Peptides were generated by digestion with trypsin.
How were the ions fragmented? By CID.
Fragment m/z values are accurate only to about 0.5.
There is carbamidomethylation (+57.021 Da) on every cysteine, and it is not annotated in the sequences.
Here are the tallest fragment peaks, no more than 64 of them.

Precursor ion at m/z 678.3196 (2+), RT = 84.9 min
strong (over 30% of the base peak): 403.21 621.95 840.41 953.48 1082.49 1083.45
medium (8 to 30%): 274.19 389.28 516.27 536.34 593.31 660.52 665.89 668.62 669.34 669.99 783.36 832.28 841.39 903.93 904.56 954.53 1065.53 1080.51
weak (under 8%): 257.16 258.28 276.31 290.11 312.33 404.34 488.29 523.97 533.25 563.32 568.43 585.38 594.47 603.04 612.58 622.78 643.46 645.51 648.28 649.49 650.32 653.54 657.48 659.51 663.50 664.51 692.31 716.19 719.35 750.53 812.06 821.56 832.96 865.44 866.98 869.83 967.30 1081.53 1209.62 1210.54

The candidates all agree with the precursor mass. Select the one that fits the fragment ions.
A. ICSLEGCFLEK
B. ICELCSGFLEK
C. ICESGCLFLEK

The answer is B, ICELCSGFLEK.

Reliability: 99%
Annotation:
m/z 1082.49: y9
m/z 621.95: y10++
m/z 840.41: y7
m/z 953.48: y8
m/z 1083.45: y9 13C
m/z 403.21: b3
m/z 274.19: b2
m/z 841.39: y7 13C
m/z 669.34: prec-H2O++
m/z 516.27: b4
m/z 954.53: y8 13C
m/z 593.31: y5
m/z 389.28: y3
m/z 1080.51: b9
m/z 1065.53: y9-NH3
m/z 536.34: y4
m/z 488.29: a4
m/z 967.30: b8
m/z 276.31: y2
m/z 257.16: b2-NH3
m/z 594.47: y5 13C
m/z 1209.62: b10
m/z 404.34: b3 13C
m/z 648.28: a5
m/z 1081.53: b9 13C